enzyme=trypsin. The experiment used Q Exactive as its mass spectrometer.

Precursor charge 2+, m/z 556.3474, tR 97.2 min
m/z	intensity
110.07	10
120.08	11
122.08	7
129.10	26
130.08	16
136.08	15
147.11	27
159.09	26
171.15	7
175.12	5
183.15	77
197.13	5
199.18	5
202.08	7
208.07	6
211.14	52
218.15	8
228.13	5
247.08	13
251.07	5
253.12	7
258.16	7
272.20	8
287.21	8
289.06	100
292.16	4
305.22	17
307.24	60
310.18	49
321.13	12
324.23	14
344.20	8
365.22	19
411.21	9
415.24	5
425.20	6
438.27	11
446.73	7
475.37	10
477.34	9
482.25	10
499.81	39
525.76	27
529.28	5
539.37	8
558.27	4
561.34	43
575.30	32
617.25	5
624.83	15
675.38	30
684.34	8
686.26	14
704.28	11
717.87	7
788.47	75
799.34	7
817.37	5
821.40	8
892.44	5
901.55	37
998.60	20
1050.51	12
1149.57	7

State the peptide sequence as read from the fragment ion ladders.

Precursor (2+) at m/z 556.3474: neutral mass 1110.680 Da.

Beginning at water plus a proton (19.018), read the y ions from the C-terminus:
y1 147.11: +128.09 = K
y2 218.15: +71.04 = A
y3 365.22: +147.07 = F
y5 561.34: +196.12 = maybe P + V; order not shown
y6 675.38: +114.04 = N
y7 788.47: +113.09 = L/I
y8 901.55: +113.08 = L/I
y9 998.60: +97.05 = P
What is left from the last y ion to MH+: 113.09 = L/I

With a proton (1.007) as the starting point, the b ladder from the N-terminus reads:
b2 211.14: +210.13 = maybe L/I + P; order not shown
b3 324.23: +113.09 = L/I

From these steps alone: LPLLN(196.12 Da)FAK. Each L may be isoleucine.

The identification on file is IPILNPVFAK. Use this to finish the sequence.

Gap 196.12 -> PV (196.121)
Calculated mass 1110.680 Da; observed 1110.680 Da.

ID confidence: firm
Peak annotations: 120.08 -> imm F, 129.10 -> y1-18, 147.11 -> y1, 183.15 -> a2, 211.14 -> b2, 218.15 -> y2, 324.23 -> b3, 344.20 -> internal PVF, 365.22 -> y3, 415.24 -> internal PVFA, 438.27 -> internal PILN, 499.81 -> y9^2, 561.34 -> y5, 675.38 -> y6, 788.47 -> y7, 901.55 -> y8, 998.60 -> y9